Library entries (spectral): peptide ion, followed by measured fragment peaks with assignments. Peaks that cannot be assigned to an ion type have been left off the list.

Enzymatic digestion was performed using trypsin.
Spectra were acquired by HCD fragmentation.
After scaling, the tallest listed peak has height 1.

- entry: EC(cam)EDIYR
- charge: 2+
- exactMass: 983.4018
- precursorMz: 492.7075
Mass | I | label
:-: | :-: | :-:
102.055 | 0.362 | a1
136.076 | 0.470 | immonium Y
158.092 | 0.188 | y1-17
175.119 | 1.000 | y1
272.070 | 0.521 | b2-18
290.080 | 0.115 | b2
321.155 | 0.150 | y2-17
338.182 | 0.765 | y2
451.266 | 0.613 | y3
566.293 | 0.805 | y4
677.325 | 0.357 | y5-18
695.336 | 0.924 | y5
855.365 | 0.112 | y6
Est. probability: 99%